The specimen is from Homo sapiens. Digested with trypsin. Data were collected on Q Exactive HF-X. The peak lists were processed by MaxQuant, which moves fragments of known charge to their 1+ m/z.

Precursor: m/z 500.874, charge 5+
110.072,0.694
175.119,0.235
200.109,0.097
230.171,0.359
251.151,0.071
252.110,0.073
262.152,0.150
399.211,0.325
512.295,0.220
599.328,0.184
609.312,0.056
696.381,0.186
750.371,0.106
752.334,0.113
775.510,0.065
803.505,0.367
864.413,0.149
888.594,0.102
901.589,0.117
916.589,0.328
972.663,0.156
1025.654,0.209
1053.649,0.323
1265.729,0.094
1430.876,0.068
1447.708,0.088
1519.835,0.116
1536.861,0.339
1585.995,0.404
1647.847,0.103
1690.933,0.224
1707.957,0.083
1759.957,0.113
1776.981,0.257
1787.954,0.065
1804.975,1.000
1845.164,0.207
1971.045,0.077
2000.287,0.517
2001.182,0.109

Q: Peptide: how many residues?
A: 18 amino acid residues.

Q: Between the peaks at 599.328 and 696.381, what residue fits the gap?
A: Difference 97.053, in line with proline (P) (residue mass 97.053).

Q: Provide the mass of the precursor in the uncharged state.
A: It comes to 2499.334 Da, via (m/z − 1.00728) × 5.

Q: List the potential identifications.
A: (tmt)-SK(tmt)ELHPDRDPGNPSLHSR, 0.99

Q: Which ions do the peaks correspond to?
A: 110.072 imm H, 175.119 y1, 200.109 y3²⁺, 230.171 whole tag, 251.151 internal LH, 262.152 y2, 399.211 y3, 512.295 y4, 599.328 y5, 609.312 y11-H2O²⁺, 696.381 y6, 775.510 a3, 803.505 b3, 888.594 a4, 916.589 b4, 1025.654 a5, 1053.649 b5, 1265.729 b7, 1447.708 y13, 1519.835 b9-NH3, 1536.861 b9, 1690.933 b11, 1776.981 a12, 1787.954 b12-NH3, 1804.975 b12, 1971.045 b14-H2O

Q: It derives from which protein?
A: DnaJ homolog subfamily C member 4 (DNAJC4, Q9NNZ3), residues 58 to 75.

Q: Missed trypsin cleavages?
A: After K2 and R8; 2 in total.